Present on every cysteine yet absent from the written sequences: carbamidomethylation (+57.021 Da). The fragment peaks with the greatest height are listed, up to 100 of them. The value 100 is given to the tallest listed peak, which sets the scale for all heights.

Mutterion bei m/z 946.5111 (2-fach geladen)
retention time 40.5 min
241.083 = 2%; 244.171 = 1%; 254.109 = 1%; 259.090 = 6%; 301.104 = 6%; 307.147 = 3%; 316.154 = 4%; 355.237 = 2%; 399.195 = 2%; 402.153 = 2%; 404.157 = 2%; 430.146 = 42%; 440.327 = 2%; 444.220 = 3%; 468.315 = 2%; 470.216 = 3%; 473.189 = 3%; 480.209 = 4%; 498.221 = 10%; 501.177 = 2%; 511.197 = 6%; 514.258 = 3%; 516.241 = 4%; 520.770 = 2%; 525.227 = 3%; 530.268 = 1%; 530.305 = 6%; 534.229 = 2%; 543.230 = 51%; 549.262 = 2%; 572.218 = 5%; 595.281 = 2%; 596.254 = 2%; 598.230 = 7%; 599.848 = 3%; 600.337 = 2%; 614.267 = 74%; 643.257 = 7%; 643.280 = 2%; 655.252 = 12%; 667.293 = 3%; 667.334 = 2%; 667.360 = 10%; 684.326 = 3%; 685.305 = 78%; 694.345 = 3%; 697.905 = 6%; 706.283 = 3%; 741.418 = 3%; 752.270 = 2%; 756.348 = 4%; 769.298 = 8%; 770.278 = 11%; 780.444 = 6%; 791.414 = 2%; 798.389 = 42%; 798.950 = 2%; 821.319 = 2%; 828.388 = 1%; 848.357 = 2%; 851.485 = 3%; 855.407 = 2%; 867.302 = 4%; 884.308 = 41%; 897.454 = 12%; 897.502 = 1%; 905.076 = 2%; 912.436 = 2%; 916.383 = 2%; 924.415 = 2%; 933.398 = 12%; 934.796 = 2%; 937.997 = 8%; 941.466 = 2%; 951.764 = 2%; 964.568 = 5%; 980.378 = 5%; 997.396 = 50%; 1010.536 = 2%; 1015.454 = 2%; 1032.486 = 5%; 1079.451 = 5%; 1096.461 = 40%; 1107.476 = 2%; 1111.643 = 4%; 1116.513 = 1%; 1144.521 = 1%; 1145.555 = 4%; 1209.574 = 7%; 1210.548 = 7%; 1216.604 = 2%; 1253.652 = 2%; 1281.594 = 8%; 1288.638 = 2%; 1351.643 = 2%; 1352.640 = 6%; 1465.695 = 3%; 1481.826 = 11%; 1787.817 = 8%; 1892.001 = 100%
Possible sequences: no reliable match
Neutral mass: 1891.008 Da

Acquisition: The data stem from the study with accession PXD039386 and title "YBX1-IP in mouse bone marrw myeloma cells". Species sampled: Mus musculus. Cell lysis, YBX1 immunoprecipitation, SDS-PAGE, in-gel reduction (DTT), alkylation (iodoacetamide) and trypsin digestion, peptide extraction with acetonitrile/formic acid; LC-MS/MS on Q Exactive HF. The sample: material: bone marrow myeloma cells; treatment: immunoprecipitation with anti-YBX1 antibody; extract: YBX1 immunoprecipitate, in-gel trypsin digest. The digestion used trypsin. Recorded with CID fragmentation (instrument: Q Exactive HF).